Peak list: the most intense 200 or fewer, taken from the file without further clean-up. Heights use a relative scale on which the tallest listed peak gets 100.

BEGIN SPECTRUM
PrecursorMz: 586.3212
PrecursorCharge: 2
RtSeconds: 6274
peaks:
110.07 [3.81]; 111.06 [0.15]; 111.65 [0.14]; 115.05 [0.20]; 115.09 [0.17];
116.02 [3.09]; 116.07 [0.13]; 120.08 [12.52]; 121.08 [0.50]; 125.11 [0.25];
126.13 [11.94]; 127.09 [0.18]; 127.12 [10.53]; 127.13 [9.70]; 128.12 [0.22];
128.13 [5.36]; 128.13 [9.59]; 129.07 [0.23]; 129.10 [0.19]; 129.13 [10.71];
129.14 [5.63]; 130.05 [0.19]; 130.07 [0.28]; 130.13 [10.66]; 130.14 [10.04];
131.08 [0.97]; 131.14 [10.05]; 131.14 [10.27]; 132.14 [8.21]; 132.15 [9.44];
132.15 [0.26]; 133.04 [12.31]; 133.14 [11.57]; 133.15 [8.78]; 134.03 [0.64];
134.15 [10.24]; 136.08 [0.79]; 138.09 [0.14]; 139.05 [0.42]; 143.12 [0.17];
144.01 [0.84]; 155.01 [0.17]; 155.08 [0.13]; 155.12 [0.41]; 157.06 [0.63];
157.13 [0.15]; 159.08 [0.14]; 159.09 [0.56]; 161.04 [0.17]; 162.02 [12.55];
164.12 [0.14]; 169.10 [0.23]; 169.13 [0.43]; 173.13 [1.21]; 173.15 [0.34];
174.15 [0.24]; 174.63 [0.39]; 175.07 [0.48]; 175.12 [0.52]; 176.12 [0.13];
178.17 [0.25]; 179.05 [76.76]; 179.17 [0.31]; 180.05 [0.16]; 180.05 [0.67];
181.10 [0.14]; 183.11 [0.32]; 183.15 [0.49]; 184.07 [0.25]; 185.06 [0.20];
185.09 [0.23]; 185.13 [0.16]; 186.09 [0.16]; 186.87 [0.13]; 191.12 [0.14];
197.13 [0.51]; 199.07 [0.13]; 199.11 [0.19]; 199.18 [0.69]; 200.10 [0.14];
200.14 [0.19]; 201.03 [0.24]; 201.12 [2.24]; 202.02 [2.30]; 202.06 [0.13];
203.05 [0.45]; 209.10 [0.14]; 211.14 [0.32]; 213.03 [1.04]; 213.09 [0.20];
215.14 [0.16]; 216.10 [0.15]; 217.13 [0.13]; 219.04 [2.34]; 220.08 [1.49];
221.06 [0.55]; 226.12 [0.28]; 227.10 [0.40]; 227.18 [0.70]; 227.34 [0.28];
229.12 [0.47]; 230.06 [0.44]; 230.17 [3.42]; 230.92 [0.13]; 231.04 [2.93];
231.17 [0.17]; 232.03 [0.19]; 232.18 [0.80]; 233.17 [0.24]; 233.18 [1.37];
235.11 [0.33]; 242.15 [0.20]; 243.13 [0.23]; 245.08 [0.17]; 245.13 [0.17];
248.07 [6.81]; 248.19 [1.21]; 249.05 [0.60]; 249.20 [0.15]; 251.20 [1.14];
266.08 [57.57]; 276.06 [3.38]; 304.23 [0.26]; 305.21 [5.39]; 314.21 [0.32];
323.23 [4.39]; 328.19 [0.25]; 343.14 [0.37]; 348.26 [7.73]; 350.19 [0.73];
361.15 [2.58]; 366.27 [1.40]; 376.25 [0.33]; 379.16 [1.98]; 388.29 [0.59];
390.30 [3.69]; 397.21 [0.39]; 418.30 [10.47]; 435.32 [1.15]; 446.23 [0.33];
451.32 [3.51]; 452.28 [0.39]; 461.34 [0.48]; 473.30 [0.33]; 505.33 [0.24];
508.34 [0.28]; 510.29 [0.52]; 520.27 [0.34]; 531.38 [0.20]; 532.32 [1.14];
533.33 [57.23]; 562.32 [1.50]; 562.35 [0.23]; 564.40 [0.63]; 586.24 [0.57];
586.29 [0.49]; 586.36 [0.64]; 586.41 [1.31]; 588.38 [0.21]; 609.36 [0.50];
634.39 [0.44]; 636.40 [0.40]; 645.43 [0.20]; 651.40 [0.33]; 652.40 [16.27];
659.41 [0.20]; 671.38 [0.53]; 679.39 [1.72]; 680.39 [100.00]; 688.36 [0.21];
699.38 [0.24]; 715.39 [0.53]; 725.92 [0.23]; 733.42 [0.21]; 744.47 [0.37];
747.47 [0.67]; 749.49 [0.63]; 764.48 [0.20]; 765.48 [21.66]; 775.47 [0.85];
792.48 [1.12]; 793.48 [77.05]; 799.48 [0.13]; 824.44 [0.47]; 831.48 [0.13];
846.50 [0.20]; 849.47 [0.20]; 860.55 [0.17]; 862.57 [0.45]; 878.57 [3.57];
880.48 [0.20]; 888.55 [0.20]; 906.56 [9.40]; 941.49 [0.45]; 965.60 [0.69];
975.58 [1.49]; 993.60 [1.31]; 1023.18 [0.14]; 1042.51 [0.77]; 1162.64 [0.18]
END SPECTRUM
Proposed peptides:
* [+304.2071]-LDFLLSC[+57.0215] - probable, 95%
Modified residues: a TMTpro tag on the N-terminus and carbamidomethylation on C7; Chemical formula: C47[13C]7H87N9[15N]2O15S; Theoretical neutral mass: 1170.6279 Da; Explained intensity: 86%; Bonds covered: 6 of 6; Precursor neutral mass: 1170.628 Da
Annotation: y(1) 179.05 | y(2) 266.08 | y(3) 379.16 | b(1) 418.30 | b(2) 533.33 | b(3) 680.39 | b(4) 793.48 | b(5) 906.56 | b(6) 993.60 | y(1)-H2O 161.04 | y(2)-H2O 248.07 | y(3)-H2O 361.15 | b(4)-H2O 775.47 | b(5)-H2O 888.55 | b(6)-H2O 975.58 | a(1) 390.30 | a(2) 505.33 | a(3) 652.40 | a(4) 765.48 | a(5) 878.57 | a(6) 965.60 | LS-CO internal 173.13 | LS-H2O internal 183.11 | LL-CO internal 199.18 | LS internal 201.12 | LL internal 227.18 | LLS internal 314.21 | immonium F 120.08 | immonium C(cam) 133.04 | intact tag 305.21 | reporter 126.13 | reporter 127.12 | reporter 127.13 | reporter 128.12 | reporter 128.13 | reporter 128.13 | reporter 129.13 | reporter 129.14 | reporter 130.13 | reporter 130.14 | reporter 131.14 | reporter 131.14 | reporter 132.14 | reporter 132.15 | reporter 132.15 | reporter 133.14 | reporter 133.15 | reporter 134.15 | immonium F 13C 121.08 | y(1) 13C 180.05

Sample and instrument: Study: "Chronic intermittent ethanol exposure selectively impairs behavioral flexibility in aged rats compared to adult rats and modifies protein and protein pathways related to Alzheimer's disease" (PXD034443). Species: Rattus norvegicus. Conditions of this sample: material: hippocampus; time: young adult (8 weeks old at start); tmt mix: ethanol gavage and water gavage rats; fraction: 12. Digestion was done with trypsin. Mass spectrometer: Q Exactive HF.